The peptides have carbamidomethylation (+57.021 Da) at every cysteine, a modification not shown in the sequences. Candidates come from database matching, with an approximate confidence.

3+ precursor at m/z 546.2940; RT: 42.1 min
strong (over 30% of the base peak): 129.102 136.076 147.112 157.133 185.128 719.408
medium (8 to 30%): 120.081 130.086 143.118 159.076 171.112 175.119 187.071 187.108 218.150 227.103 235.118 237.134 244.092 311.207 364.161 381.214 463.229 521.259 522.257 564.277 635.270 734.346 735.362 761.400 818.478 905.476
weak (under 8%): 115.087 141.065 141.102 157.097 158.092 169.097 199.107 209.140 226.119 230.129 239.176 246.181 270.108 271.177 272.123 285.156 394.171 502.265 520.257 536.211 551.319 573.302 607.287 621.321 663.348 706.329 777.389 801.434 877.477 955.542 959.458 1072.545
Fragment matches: 147.11 [y1 +K]; 218.15 [y2 +A]; 381.21 [y3 +Y]; 551.32 [y5 +GI]; 719.41 [y7 +PA]; 818.48 [y8 +V]; 955.54 [y9 +H]; 185.13 [b2 +LA]; 129.10 [y1-H2O]; 130.09 [y1-NH3]; 157.13 [a2]; 141.10 [internal PA-CO]; 143.12 [internal AV-CO]; 157.10 [internal VG]; 169.10 [internal PA]; 171.11 [internal AV]; 199.11 [internal PE-CO]; 209.14 [internal HV-CO]; 226.12 [internal PAG]; 227.10 [internal PE]; 237.13 [internal HV]; 270.11 [internal GDP]; 272.12 [internal VGD]; 364.16 [internal PEH]; 463.23 [internal PEHV]; 502.27 [internal PAGIY]; 573.30 [internal PAGIYA]; 136.08 [imm. Y]
Possible identities:
  LAVGDPEHVPAGIYAK (99%)
Theoretical neutral mass: 1635.8621 Da; Share of listed intensity explained: 66%; Cleavages seen: 8 of 15; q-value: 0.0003; Protein's organism: Escherichia coli
Probable second peptide in the scan: HPSEIVNVGDEITVK/3 at m/z 546.29, with 235.12 [b2]; 246.18 [y2]; 564.28 [b5]; 663.35 [b6]; 761.40 [y7]; 777.39 [b7]

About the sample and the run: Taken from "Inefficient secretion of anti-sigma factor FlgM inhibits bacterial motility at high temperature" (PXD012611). The sample is from Escherichia coli. Sample conditions: run type: fraction series; material: cells; pool: peptides of all growth temperatures (37°C and 42°C); extract: high pH reversed-phase peptide fraction. Proteolysis: trypsin. Tandem mass spectra were obtained on Q Exactive.